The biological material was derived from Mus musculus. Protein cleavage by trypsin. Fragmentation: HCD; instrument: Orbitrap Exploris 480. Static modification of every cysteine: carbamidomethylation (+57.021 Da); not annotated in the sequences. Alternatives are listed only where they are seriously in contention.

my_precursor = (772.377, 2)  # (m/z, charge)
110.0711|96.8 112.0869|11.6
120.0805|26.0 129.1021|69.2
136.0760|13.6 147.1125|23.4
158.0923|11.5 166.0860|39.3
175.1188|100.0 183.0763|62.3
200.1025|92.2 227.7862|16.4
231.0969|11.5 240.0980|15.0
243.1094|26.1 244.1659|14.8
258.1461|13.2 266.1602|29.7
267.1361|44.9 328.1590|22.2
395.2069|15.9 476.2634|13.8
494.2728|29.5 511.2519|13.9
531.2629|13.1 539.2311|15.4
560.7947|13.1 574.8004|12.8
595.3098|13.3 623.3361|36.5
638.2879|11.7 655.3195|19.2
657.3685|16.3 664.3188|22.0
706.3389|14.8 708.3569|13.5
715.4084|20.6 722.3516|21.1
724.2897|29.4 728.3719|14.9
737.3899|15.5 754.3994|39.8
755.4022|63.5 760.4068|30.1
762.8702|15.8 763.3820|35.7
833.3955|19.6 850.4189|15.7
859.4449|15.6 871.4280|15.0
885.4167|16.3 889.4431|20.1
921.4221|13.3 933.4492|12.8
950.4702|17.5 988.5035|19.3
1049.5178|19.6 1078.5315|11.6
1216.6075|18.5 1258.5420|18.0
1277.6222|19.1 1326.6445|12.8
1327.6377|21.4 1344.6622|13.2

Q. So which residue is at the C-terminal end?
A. Phenylalanine, symbol F.

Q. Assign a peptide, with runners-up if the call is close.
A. AQQNNVEHKVETF
P(correct): 99%

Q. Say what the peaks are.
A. 110.0711 immonium H; 200.1025 b2; 183.0763 b2-17; 267.1361 y2; 166.0860 y1; 623.3361 y5; 763.3820 p-18^2; 760.4068 y6; 266.1602 HK internal; 494.2728 VEHK internal; 243.1094 QN internal; 120.0805 immonium F; 328.1590 b3; 664.3188 y11-17^2; 1327.6377 y11-17; 889.4431 y7; 1049.5178 b9; 988.5035 y8; 655.3195 b6; 1277.6222 b11; 1216.6075 y10; 395.2069 EHK internal; 539.2311 b5-17; 871.4280 y7-18; 921.4221 b8; 1344.6622 y11; 1326.6445 y11-18; 574.8004 b10^2; 638.2879 b6-17; 231.0969 ET internal